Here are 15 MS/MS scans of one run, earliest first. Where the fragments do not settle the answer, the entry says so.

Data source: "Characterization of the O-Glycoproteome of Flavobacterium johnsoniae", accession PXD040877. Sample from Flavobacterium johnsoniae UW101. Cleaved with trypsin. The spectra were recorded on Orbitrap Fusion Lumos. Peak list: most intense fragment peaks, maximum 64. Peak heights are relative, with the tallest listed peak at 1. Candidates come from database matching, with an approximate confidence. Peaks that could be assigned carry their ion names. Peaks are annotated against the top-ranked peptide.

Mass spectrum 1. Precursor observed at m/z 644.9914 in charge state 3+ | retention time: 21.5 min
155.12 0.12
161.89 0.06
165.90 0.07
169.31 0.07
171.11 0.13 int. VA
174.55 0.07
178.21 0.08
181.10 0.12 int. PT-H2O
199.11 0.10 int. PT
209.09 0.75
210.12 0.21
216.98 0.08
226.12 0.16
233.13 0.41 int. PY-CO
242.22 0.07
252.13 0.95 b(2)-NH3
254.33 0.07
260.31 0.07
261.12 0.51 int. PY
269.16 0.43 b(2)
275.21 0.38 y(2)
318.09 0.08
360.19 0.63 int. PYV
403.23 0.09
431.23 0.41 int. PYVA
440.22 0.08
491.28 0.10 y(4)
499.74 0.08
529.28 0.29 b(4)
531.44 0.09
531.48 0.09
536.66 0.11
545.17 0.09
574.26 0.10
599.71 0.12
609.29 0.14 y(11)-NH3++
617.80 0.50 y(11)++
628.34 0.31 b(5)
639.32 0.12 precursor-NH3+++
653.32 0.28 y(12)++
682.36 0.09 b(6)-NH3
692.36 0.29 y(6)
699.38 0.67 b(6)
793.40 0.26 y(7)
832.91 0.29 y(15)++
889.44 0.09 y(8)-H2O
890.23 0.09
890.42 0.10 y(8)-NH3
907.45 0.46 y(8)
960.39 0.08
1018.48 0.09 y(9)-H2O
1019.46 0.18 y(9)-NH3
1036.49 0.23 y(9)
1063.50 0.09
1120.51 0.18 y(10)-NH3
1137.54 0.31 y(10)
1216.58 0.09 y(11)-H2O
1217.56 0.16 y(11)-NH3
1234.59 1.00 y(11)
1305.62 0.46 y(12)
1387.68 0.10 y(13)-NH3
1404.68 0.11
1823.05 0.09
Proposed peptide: (+26.02)-NKPYVAPTENTNSTDKK (probable, 90%)
Calculated mass: 1931.9589 Da
Bonds covered: 11 of 16

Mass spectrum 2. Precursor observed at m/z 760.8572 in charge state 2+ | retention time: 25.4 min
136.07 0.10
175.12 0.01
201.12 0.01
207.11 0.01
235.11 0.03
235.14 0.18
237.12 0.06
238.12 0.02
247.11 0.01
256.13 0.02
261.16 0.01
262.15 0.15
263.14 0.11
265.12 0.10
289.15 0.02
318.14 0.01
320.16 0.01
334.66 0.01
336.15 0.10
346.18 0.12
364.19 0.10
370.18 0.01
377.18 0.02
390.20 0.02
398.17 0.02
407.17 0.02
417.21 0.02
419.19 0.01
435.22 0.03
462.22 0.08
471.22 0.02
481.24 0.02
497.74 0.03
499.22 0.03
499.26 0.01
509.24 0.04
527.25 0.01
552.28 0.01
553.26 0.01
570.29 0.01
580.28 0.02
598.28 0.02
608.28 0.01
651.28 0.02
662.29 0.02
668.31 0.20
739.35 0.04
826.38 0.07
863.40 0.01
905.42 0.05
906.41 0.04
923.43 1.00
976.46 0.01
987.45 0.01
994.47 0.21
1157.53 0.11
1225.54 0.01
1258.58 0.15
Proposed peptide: unknown

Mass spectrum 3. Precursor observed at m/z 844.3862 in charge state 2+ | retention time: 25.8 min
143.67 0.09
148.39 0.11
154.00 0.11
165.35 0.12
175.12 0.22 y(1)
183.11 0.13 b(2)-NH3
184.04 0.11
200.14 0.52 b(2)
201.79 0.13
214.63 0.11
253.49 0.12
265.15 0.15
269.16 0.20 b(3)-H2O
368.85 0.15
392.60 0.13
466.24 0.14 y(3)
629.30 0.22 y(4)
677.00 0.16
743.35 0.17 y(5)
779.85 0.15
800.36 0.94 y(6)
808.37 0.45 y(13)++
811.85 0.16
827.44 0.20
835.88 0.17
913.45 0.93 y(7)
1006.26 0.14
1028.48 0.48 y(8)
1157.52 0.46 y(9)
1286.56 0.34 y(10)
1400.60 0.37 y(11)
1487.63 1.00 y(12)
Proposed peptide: AKSNEEDLGNYYQR isolated at M+1 (secure, 99%)
Chemical formula: C71H107N21O27
Calculated mass: 1685.7645 Da
Bonds covered: 12 of 13

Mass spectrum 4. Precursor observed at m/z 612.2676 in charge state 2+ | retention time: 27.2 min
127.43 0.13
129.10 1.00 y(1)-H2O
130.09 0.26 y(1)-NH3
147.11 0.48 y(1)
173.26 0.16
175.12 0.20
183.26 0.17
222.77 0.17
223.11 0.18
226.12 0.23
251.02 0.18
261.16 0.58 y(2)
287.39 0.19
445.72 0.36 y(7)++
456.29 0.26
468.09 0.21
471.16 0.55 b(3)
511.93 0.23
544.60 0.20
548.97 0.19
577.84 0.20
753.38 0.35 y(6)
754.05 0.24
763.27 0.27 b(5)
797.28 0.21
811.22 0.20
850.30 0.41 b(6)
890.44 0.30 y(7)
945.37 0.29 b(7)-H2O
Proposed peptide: DW(+31.99)HYESLNK (probable, 90%)
Chemical formula: C54H74N14O19
Calculated mass: 1222.5255 Da
Bonds covered: 6 of 8

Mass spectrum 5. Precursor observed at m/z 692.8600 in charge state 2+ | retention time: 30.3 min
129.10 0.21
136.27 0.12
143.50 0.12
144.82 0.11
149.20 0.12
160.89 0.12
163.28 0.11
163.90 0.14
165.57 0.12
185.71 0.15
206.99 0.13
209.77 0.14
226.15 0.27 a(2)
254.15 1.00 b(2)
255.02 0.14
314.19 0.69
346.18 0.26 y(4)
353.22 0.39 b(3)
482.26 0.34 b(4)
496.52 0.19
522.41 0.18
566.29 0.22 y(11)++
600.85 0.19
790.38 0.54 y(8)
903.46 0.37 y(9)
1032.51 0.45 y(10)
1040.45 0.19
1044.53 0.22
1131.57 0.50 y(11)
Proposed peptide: (+26.02)-INVEISKNDGGGR (outside chance, 30%)

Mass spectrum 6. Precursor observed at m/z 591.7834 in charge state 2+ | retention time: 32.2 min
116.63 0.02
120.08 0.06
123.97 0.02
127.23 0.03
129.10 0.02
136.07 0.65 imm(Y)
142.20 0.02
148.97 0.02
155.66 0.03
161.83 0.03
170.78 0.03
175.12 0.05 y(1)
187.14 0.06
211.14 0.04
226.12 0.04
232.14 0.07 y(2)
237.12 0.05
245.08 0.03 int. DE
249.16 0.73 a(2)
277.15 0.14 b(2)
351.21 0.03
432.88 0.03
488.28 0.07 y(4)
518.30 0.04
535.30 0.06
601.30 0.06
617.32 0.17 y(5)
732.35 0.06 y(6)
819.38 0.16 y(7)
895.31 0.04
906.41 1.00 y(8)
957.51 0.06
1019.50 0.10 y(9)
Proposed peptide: YLSSDELE(+14.02)GR (probable, 85%)
Chemical formula: C50H79N13O20
Calculated mass: 1181.5564 Da
Bonds covered: 8 of 9

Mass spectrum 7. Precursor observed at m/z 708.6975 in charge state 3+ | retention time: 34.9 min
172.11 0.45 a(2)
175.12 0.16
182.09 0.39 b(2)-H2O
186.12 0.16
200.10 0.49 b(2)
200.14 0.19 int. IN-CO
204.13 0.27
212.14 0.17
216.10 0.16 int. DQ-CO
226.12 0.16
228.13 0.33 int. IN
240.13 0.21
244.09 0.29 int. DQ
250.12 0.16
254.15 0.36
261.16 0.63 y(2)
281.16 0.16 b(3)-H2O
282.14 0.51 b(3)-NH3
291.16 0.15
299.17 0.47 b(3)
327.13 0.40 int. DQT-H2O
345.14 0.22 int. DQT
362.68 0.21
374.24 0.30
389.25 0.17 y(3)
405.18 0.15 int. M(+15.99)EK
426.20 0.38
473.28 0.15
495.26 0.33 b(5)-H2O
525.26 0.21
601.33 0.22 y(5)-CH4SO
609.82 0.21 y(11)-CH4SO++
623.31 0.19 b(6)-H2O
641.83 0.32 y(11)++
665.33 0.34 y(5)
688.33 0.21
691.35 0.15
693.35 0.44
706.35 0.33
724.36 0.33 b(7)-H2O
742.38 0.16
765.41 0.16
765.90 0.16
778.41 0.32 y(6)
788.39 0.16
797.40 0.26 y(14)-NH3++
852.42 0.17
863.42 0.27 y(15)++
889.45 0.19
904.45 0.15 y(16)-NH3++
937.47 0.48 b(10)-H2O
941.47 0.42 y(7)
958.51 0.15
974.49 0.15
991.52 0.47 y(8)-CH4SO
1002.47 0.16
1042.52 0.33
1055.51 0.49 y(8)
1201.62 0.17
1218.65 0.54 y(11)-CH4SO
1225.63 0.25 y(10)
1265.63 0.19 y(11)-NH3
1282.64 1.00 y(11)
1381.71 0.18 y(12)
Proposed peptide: QAVVDQTVGGINYLM(+15.99)EKNK isolated at M+1 (secure, 99%)
Chemical formula: C91H151N25O31S
Calculated mass: 2122.0729 Da
Bonds covered: 12 of 18

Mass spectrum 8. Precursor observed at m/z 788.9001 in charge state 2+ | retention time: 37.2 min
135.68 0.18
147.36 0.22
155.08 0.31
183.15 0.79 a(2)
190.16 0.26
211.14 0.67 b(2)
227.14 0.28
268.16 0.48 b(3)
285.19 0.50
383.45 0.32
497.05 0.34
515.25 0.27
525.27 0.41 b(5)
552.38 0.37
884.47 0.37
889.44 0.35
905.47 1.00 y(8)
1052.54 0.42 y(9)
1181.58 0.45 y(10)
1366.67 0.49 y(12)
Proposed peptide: (+26.02)-IAGQEFPDEKAFAK (uncertain, 40%)

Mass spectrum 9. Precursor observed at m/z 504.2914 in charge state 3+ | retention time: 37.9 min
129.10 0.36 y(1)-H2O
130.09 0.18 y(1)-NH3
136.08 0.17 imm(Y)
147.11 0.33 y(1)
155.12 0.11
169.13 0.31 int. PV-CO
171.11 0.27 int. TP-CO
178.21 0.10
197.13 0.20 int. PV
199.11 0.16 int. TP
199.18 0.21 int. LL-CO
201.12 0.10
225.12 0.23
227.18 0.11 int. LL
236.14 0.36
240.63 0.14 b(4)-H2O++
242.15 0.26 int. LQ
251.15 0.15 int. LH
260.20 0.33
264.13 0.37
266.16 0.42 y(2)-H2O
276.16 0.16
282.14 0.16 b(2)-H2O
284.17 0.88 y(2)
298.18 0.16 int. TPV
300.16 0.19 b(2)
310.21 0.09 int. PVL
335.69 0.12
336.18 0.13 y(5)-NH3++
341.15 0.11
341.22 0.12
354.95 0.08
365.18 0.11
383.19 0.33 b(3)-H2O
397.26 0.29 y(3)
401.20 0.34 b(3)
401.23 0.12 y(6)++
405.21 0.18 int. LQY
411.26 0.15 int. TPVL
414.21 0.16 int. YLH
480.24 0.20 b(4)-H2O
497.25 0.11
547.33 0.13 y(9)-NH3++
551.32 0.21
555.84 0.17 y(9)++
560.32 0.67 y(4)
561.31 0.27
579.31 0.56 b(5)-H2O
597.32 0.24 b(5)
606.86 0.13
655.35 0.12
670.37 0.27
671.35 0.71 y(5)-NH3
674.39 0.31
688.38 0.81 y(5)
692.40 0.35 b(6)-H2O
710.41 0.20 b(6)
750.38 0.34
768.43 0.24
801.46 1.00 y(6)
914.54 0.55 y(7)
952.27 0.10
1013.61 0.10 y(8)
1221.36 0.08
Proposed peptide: (+42.01)-EKTPVLLQYLHK (probable, 85%)
Chemical formula: C71H115N17O19
Calculated mass: 1509.8555 Da
Bonds covered: 10 of 11

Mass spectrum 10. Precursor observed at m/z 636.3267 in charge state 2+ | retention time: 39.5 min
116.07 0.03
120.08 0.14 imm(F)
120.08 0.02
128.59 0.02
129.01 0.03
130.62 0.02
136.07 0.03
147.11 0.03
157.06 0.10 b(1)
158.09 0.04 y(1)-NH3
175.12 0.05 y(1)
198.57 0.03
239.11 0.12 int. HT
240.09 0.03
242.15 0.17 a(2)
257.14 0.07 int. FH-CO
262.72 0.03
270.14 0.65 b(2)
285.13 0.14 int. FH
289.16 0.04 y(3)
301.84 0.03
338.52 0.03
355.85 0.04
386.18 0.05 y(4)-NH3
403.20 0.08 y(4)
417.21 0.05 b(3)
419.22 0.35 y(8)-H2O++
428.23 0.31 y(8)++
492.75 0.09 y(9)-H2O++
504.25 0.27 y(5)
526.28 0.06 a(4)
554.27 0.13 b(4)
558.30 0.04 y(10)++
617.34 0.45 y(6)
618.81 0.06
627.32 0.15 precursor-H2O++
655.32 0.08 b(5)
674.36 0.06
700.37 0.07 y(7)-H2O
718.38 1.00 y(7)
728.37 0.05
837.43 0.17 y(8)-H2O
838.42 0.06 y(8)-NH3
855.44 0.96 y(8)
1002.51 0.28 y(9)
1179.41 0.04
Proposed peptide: (+42.01)-NLFHTITNGGR (probable, 90%)
Chemical formula: C55H86N18O17
Calculated mass: 1270.6418 Da
Bonds covered: 9 of 10

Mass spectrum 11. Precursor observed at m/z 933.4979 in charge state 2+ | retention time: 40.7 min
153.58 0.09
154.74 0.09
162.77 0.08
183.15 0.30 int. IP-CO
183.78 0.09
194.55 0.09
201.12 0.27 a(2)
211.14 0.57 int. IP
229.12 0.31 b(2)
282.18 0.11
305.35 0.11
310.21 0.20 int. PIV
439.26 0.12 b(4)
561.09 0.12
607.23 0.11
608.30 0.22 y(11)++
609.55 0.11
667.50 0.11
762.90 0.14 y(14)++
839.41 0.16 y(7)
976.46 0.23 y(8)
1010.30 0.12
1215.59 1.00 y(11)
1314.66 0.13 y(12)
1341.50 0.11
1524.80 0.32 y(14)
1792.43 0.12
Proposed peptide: DLIPIVPAAHYQC(+71.04)GGIK (outside chance, 35%)

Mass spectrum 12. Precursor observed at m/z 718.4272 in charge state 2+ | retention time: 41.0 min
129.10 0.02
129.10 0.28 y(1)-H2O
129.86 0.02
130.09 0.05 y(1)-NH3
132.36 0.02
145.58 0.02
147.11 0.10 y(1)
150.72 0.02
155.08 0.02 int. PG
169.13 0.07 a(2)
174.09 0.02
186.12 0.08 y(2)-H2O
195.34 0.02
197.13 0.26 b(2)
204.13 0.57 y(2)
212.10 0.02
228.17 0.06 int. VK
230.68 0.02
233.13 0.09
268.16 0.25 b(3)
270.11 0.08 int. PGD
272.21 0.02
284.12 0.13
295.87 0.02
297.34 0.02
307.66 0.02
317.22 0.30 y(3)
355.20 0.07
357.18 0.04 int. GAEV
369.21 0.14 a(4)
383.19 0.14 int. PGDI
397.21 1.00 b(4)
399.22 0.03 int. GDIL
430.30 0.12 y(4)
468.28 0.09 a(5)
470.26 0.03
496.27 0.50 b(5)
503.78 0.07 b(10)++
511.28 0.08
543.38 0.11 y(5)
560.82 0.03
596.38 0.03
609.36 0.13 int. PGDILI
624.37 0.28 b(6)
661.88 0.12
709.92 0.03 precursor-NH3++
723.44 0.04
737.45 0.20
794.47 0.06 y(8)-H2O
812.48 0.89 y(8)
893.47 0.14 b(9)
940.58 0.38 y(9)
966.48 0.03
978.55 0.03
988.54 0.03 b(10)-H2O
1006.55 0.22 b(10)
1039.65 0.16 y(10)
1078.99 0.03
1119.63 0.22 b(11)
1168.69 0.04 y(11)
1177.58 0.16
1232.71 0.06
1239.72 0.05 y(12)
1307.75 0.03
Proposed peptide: (+26.02)-IGAEVKPGDILIGK (favoured, 65%)

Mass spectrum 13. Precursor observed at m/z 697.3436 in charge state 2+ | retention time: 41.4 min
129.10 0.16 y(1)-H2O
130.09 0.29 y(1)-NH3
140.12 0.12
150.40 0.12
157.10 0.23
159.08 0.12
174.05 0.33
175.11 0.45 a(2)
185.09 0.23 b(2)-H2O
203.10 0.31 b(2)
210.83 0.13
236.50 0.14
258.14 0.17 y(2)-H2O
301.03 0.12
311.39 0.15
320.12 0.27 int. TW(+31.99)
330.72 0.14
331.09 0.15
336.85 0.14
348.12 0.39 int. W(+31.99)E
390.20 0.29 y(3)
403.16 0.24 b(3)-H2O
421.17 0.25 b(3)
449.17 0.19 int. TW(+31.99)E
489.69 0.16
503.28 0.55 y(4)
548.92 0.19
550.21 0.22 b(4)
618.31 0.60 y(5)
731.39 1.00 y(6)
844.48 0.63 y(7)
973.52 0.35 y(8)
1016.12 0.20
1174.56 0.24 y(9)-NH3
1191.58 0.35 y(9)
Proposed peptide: TTW(+31.99)EIIDLNEK (probable, 90%)
Chemical formula: C61H96N14O23
Calculated mass: 1392.6773 Da
Bonds covered: 7 of 10

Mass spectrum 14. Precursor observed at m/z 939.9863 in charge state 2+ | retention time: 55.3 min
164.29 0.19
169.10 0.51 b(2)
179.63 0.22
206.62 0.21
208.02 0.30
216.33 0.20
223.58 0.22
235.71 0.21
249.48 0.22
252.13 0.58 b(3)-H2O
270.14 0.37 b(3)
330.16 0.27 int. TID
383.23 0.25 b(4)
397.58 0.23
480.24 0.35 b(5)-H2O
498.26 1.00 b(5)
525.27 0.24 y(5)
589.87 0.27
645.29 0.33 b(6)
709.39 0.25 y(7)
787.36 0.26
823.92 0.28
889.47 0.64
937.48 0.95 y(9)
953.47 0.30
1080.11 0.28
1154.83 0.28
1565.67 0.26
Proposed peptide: (+26.02)-AATIDM(+15.99)AIIPMLAGSSFK (uncertain, 40%)

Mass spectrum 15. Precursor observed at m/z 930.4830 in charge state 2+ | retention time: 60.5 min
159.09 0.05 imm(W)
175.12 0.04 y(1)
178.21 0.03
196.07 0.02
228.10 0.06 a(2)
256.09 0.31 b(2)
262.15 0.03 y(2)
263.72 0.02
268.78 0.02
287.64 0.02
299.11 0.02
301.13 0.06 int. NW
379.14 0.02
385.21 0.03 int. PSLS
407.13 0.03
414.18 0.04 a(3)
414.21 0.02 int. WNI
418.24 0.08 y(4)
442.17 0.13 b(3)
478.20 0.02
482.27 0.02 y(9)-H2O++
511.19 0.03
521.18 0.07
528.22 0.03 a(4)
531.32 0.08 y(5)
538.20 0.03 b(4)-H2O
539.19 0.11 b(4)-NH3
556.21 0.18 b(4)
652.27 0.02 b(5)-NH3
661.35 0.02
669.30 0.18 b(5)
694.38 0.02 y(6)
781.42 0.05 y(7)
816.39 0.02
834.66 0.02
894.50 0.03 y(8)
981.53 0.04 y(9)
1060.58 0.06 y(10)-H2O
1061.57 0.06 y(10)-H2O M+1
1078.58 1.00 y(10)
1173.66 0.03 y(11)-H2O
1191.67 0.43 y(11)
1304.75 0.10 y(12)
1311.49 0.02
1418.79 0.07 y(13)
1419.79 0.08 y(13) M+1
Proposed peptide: (+26.02)-DNWNILPSLSYIGVSR (probable, 85%)
Calculated mass: 1858.9577 Da
Bonds covered: 13 of 15